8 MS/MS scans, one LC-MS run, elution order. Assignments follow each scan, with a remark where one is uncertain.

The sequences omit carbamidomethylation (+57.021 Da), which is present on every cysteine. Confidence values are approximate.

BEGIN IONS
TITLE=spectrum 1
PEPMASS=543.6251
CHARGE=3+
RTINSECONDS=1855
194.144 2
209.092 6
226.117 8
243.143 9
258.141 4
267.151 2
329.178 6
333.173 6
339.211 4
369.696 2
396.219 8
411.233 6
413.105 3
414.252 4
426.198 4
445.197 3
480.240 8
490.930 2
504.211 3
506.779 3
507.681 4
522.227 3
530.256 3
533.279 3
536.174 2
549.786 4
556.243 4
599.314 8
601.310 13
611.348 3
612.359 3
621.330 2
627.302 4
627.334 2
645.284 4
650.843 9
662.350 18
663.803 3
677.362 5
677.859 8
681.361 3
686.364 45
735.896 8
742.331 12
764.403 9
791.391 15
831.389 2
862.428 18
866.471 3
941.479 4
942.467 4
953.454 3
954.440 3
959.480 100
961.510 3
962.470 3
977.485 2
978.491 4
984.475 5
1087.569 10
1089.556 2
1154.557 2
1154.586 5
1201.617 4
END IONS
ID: unassigned

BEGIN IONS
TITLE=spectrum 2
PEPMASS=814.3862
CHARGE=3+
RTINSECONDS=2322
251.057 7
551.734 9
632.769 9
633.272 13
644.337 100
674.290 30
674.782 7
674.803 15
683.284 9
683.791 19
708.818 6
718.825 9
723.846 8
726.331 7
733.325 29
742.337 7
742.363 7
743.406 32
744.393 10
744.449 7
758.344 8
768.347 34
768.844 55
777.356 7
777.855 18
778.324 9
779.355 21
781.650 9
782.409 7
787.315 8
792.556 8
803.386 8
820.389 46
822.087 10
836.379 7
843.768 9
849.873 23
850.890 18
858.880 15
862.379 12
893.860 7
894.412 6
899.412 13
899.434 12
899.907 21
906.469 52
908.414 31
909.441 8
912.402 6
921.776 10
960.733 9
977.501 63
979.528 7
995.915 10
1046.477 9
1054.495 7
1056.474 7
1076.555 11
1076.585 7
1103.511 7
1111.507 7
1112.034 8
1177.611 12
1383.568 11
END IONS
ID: T[Dehydrated]HIQDNHDGTYTVAYVPDVTGR (confidence 25%) or THIQD[Dehydrated]NHDGTYTVAYVPDVTGR (confidence 5%)
Positional isomers that this scan does not fully resolve.
Fragment assignments under the best match:
m/z 632.769: b11++
m/z 633.272: b11++ isotope
m/z 644.337: y6
m/z 674.290: b6-NH3
m/z 674.782: b12-NH3++
m/z 683.284: b12++
m/z 743.406: y7
m/z 768.347: b14++
m/z 768.844: b14++ isotope
m/z 849.873: b15++
m/z 899.412: b16++
m/z 899.907: b16++ isotope
m/z 906.469: y8
m/z 977.501: y9
m/z 1046.477: b19-NH3++
m/z 1054.495: y19++
m/z 1076.585: y10
m/z 1177.611: y11

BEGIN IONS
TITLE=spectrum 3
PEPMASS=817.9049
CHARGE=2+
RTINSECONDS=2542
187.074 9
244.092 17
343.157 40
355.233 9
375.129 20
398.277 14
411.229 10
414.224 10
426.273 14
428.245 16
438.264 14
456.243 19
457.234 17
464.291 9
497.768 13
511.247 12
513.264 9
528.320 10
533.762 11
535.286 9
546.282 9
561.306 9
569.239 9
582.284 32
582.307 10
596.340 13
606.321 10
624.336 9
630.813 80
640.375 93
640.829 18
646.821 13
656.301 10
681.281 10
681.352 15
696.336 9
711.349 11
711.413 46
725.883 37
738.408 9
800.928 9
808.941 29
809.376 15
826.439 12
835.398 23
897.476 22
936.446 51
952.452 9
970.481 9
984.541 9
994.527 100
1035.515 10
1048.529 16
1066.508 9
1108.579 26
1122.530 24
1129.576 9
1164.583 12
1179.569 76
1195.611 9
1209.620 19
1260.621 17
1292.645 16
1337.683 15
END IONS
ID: VN[Deamidated]QIGSVTESIQACK (confidence 75%) or VNQ[Deamidated]IGSVTESIQACK (confidence 10%) or VNQ[Deamidated]IGSVTESLQACK (confidence 10%)
Fragment assignments under the best match:
m/z 343.157: b3
m/z 428.245: a4
m/z 456.243: b4
m/z 513.264: b5
m/z 582.284: b6-H2O
m/z 646.821: y12++
m/z 681.352: b7-H2O
m/z 809.376: p-NH3++
m/z 835.398: y7
m/z 936.446: y8
m/z 1035.515: y9
m/z 1122.530: y10
m/z 1129.576: b11
m/z 1179.569: y11
m/z 1292.645: y12

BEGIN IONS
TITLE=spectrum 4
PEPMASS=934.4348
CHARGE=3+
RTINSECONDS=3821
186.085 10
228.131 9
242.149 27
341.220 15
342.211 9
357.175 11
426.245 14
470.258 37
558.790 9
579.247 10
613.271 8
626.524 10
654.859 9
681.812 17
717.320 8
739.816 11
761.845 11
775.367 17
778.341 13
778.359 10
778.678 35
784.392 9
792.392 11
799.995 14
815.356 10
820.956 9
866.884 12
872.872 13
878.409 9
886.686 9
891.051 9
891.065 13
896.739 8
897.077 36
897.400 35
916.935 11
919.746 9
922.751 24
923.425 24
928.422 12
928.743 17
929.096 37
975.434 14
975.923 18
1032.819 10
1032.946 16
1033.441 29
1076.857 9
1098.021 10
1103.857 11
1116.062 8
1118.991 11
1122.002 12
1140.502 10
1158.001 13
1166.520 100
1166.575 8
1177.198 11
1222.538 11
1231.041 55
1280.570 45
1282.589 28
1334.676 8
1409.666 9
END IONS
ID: no peptide assigned

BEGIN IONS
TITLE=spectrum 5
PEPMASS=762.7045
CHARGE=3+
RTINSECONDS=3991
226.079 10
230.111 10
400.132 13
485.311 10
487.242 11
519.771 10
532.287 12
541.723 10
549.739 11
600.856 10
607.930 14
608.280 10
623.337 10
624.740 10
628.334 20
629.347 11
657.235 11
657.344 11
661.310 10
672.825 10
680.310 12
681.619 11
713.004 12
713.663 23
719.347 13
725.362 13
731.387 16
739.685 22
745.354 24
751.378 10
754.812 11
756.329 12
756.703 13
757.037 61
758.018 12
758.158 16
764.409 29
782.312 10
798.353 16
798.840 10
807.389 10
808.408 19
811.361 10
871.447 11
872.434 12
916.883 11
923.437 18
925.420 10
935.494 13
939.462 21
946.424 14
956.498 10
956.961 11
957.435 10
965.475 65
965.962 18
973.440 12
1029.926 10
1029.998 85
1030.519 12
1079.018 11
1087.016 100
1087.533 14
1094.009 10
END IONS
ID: INESTQNWHQLEN[Deamidated]IGNFIK (confidence 40%) or INESTQNWHQLENIGN[Deamidated]FIK (confidence 15%)
Positional isomers that this scan does not fully resolve.
Fragment assignments under the best match:
m/z 657.344: y11++
m/z 756.703: p-H2O+++
m/z 757.037: p-NH3+++
m/z 798.353: b13++
m/z 871.447: y14++
m/z 935.494: y8
m/z 956.961: y16-NH3++
m/z 965.475: y16++
m/z 973.440: b8
m/z 1029.998: y17++
m/z 1087.016: y18++

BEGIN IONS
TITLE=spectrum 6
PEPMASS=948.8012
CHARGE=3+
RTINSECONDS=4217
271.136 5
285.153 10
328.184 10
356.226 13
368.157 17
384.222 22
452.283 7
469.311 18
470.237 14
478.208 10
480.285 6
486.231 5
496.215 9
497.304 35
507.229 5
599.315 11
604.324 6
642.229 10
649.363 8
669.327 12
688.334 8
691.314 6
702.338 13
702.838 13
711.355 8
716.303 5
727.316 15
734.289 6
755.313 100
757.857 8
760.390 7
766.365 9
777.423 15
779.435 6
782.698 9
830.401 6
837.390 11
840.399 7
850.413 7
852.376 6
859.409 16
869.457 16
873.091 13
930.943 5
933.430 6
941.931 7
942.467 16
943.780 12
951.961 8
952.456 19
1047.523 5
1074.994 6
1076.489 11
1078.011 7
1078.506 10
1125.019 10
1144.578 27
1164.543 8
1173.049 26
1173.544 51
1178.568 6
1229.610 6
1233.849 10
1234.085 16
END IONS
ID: LDVYLSHNPAGTSVQNMFHWTQAVK isolated at M+1 (confidence 30%) or LDVYLSHNPAGTSVQN[Deamidated]MFHWTQAVK (confidence 20%) or LDVYLSHNPAGTSVQ[Deamidated]NMFHWTQAVK (confidence 10%)
Fragment assignments under the best match:
m/z 328.184: b3
m/z 604.324: b5
m/z 669.327: b13-H2O++
m/z 830.401: y14-NH3++
m/z 840.399: b16-NH3++
m/z 869.457: y7
m/z 942.467: b8

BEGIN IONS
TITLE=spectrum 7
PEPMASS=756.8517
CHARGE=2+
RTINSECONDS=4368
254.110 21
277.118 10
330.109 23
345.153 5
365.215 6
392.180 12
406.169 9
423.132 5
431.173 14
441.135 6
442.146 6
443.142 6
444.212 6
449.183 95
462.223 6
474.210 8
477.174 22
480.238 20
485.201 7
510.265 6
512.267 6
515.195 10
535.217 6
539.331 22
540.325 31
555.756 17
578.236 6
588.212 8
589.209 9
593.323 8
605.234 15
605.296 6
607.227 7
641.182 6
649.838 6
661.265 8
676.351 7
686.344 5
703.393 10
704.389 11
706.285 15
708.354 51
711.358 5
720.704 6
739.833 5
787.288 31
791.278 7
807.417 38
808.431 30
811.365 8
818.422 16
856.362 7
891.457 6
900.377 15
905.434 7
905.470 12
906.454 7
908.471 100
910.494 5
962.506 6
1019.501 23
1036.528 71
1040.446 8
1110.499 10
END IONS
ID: T[Dehydrated]DMFQTVDLFEGK (confidence 50%) or TD[Dehydrated]MFQTVDLFEGK (confidence 40%)
Positional isomers that this scan does not fully resolve.
Protein: Transgelin (TAGLN, Q01995); Residues: 109-121; Taxon: Homo sapiens
Fragment assignments under the best match:
m/z 277.118: int FE
m/z 330.109: b3
m/z 449.183: a4
m/z 462.223: y4-H2O
m/z 477.174: b4
m/z 480.238: y4
m/z 510.265: y9-NH3++
m/z 588.212: b5-NH3
m/z 593.323: y5
m/z 605.234: b5
m/z 706.285: b6
m/z 708.354: y6
m/z 807.417: y7
m/z 891.457: y8-NH3
m/z 908.471: y8
m/z 1019.501: y9-NH3
m/z 1036.528: y9

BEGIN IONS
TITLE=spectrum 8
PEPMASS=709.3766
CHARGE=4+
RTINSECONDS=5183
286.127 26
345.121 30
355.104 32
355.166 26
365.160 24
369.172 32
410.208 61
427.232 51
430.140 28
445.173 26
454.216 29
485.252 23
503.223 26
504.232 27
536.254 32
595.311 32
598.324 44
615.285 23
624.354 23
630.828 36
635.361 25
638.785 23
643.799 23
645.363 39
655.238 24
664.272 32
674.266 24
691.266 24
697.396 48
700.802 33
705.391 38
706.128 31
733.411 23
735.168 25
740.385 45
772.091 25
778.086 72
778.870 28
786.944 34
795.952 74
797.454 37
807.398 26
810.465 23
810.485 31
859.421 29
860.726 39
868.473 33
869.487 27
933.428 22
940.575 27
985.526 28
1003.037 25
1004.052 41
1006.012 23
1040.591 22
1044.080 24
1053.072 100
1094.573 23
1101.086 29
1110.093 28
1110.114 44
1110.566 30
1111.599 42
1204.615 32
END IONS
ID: GISNMLDVN[Ammonia-loss]GLFTLSHITQLVLSHNK (confidence 35%)
Fragment assignments:
m/z 355.166: b4-NH3
m/z 485.252: y4
m/z 503.223: b5
m/z 598.324: y5
m/z 645.363: y11++
m/z 697.396: y6
m/z 740.385: y20+++
m/z 778.086: y21+++
m/z 786.944: y14-H2O++
m/z 795.952: y14++
m/z 810.485: y7
m/z 869.487: y15++
m/z 1003.037: y18++
m/z 1044.080: y19-NH3++
m/z 1101.086: y20-H2O++
m/z 1110.093: y20++
m/z 1110.566: b21-NH3++

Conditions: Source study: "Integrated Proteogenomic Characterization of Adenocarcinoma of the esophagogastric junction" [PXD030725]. In terms of species, the sample is from Homo sapiens. Sample details: material: esophagogastric junction tissue. The proteins were cleaved with trypsin. The data come from autoflex.